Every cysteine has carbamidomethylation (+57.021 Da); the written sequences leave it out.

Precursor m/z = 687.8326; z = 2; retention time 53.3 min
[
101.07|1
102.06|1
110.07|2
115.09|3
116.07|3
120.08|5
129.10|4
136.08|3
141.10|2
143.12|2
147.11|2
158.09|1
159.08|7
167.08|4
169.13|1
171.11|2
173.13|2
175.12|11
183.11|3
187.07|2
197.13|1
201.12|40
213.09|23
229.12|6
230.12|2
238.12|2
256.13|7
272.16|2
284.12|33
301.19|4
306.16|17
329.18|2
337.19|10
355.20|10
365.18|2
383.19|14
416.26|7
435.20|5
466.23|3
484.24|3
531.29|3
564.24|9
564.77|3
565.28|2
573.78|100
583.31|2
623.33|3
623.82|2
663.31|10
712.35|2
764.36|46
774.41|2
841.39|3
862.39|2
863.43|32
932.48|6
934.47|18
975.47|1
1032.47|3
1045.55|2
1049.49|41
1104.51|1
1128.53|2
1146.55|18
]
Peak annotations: 175.12 y1 +R; 306.16 y2 +M; 435.20 y3 +E; 564.24 y4 +E; 663.31 y5 +V; 764.36 y6 +T; 863.43 y7 +V; 934.47 y8 +A; 1049.49 y9 +N(deam); 1146.55 y10 +P; 573.78 y10++; 229.12 b2 +DL; 712.35 b7; 158.09 y1-NH3; 1032.47 y9-NH3; 1128.53 y10-H2O; 564.77 y10-H2O++; 201.12 a2; 143.12 int(AV-CO); 159.08 int(N(deam)A-CO); 171.11 int(AV); 187.07 int(N(deam)A); 213.09 int(PN(deam)); 272.16 int(AVT); 284.12 int(PN(deam)A); 383.19 int(PN(deam)AV); 484.24 int(PN(deam)AVT); 583.31 int(PN(deam)AVTV); 102.06 imm E
Top candidate: DLPN(deam)AVTVEEMR
Conf.: 0.99
Modifications: deamidation on N4 | Monoisotopic mass: 1373.6497 Da | Share of listed intensity explained: 80% | Backbone bonds with an ion: 10 of 11 | Protein: Mutual gliding-motility protein MglA (mglA, Q1DB04) | Species: Myxococcus xanthus | Precursor neutral mass: 1373.651 Da

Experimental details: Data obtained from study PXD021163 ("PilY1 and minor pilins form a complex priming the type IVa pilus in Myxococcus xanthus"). This one is from Myxococcus xanthus DK 1622. Conditions of this sample: strain: DK1622 derivative. The proteins were cleaved with trypsin. The mass spectrometer was Q Exactive.